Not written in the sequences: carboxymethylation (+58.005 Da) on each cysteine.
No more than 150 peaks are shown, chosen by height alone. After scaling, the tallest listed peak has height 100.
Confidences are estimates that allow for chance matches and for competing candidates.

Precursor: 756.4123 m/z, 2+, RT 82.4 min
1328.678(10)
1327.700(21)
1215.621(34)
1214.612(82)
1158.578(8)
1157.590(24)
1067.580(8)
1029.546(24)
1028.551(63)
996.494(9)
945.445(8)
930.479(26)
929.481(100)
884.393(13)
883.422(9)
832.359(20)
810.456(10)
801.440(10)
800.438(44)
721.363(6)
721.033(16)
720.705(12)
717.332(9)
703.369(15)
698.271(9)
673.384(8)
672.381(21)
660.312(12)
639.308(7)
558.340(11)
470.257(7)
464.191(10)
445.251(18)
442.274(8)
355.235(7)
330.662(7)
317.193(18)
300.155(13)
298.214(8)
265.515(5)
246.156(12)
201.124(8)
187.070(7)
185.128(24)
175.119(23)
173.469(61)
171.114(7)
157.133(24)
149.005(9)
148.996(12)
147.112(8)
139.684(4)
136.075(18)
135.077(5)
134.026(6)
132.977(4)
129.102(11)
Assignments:
  175.119 y1
  246.156 y2
  317.193 y3
  445.251 y4
  558.340 y5
  672.381 y6
  800.438 y7
  929.481 y8
  1028.551 y9
  1157.590 y10
  1214.612 y11
  1327.700 y12
  185.128 b2
  298.214 b3
  355.235 b4
  1067.580 b10
  157.133 a2
  171.114 internal LG
  187.070 internal GE
  300.155 internal LGE
  673.384 y6 iso1
  801.440 y7 iso1
  930.479 y8 iso1
  1029.546 y9 iso1
  1215.621 y11 iso1
Assignment: ALLGEVEQNLQAAR
Certainty: confident, 99%
Next best: none
PTMs: none | Calculated monoisotopic mass: 1510.8104 Da | Mass error: -0.2 ppm | Matched intensity: 64% | Observed mass: 1510.810 Da | Order not shown by the fragments: A1-L2

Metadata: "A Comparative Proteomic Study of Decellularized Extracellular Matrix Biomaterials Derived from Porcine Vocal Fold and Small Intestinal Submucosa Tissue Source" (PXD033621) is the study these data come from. Organism of origin: Sus scrofa. Sample conditions: material: vocal fold; treatment: decellularized. Peptides were generated by digestion with trypsin. The instrument was Orbitrap Fusion.